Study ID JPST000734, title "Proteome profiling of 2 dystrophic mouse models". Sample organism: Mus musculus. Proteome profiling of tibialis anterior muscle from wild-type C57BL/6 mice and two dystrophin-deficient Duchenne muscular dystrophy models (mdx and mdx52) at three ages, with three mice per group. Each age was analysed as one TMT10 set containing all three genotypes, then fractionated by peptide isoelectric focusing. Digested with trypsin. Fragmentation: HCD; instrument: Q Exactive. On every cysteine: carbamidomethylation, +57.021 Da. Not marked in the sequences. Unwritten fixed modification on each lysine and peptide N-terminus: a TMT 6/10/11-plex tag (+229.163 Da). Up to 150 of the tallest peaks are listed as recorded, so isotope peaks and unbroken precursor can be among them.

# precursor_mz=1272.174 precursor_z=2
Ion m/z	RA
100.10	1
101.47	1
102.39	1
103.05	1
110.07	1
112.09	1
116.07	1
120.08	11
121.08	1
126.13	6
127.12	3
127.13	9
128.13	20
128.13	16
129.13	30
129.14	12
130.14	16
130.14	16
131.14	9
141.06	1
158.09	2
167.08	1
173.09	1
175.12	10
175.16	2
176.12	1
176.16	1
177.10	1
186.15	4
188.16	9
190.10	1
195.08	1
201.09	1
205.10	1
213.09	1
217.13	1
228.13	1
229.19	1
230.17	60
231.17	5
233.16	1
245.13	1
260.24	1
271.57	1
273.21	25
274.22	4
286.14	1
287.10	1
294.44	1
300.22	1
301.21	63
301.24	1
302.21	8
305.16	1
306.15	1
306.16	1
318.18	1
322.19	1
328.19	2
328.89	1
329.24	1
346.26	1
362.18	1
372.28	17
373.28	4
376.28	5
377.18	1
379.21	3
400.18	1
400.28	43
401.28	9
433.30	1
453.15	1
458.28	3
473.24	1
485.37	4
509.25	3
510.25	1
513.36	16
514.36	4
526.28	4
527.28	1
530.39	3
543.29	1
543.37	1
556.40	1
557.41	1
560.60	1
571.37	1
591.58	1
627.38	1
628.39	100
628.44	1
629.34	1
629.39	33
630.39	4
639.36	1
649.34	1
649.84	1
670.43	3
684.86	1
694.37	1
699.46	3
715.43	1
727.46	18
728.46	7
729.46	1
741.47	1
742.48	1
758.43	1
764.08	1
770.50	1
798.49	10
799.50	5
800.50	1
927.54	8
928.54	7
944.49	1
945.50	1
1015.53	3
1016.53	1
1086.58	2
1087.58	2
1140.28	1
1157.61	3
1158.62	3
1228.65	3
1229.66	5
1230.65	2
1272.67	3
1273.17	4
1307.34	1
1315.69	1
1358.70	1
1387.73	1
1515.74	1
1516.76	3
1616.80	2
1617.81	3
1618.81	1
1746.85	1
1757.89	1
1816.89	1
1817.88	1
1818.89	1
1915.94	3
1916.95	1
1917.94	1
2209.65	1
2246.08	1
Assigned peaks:
175.12	y1 +R
322.19	y2 +F
379.21	y3 +G
526.28	y4 +F
639.36	y5 +I
944.49	y8 +TGF
1015.53	y9 +A
1086.58	y10 +A
1157.61	y11 +A
1228.65	y12 +A
1616.80	y16
1816.89	y18 +AE
301.21	b1 +A
400.28	b2 +V
513.36	b3 +L
628.39	b4 +D
727.46	b5 +V
798.49	b6 +A
927.54	b7 +E
1315.69	b11
158.09	y1-NH3
305.16	y2-NH3
362.18	y3-NH3
509.25	y4-NH3
273.21	a1
372.28	a2
485.37	a3
699.46	a5
770.50	a6
173.09	internal-AT
177.10	internal-GF-CO
201.09	internal-AE
205.10	internal-GF
286.14	internal-DVA
306.15	internal-TGF
318.18	internal-GFI
328.19	internal-VLD
377.18	internal-ATGF
112.09	Imm-R-NH3
120.08	Imm-F
230.17	whole tag
126.13	tag reporter
127.12	tag reporter
127.13	tag reporter
128.13	tag reporter
128.13	tag reporter
129.13	tag reporter
129.14	tag reporter
130.14	tag reporter
130.14	tag reporter
131.14	tag reporter
121.08	Imm-F M+1
176.12	y1 M+1
231.17	whole tag M+1
274.22	a1 M+1
302.21	b1 M+1
373.28	a2 M+1
401.28	b2 M+1
510.25	y4-NH3 M+1
514.36	b3 M+1
527.28	y4 M+1
629.39	b4 M+1
630.39	b4 M+2
728.46	b5 M+1
729.46	b5 M+2
799.50	b6 M+1
800.50	b6 M+2
928.54	b7 M+1
945.50	y8 M+1
1016.53	y9 M+1
1158.62	y11 M+1
1817.88	y18 M+1
1818.89	y18 M+2
Putative peptide: AVLDVAETGTEAAAATGFIFGFR (very strong, 99%)
Calculated monoisotopic mass: 2542.3270 Da
Intensity explained: 85%
Protein: Serine protease inhibitor A3M (Serpina3m, Q03734)
Position in protein: 359-381
Order taken from the database: T8-E11, T16-F18